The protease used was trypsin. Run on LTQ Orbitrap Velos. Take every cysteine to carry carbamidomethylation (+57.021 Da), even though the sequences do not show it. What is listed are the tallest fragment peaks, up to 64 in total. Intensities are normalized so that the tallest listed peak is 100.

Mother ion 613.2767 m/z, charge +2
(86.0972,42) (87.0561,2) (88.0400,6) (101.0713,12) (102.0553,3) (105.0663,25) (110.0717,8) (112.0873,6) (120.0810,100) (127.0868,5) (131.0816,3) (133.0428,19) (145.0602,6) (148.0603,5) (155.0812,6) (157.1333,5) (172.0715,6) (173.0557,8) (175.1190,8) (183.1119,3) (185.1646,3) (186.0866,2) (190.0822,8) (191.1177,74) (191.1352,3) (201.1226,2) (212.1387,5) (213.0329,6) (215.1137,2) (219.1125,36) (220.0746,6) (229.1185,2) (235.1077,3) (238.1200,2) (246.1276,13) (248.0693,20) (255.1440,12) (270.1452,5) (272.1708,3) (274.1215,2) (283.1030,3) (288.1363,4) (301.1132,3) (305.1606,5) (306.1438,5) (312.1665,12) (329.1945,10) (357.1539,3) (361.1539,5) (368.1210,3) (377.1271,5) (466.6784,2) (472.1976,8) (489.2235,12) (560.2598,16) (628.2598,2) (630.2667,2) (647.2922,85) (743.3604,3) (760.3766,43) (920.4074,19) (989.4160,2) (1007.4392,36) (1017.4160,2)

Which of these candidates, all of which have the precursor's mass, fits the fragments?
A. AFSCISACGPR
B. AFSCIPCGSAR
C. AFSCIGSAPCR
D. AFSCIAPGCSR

Best fit: A
Matched b and y ion counts: 11 for A, 7 for B, 7 for C and 7 for D.

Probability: 99%
Labelled peaks:
86.0972	L/I immonium
112.0873	R-NH3 immonium
120.0810	F immonium
127.0868	int. GP-CO
133.0428	C(cam) immonium
155.0812	int. GP
175.1190	y1
183.1119	int. IS-H2O
191.1177	a2
201.1226	int. IS
219.1125	b2
220.0746	int. SC-CO
235.1077	int. FS
246.1276	int. CI-CO
248.0693	int. SC
255.1440	y2-NH3
272.1708	y2
274.1215	int. CI
288.1363	b3-H2O
306.1438	b3
312.1665	y3-NH3
329.1945	y3
361.1539	int. SCI
472.1976	y4-NH3
489.2235	y4
560.2598	y5
630.2667	y6-NH3
647.2922	y6
760.3766	y7
920.4074	y8
1007.4392	y9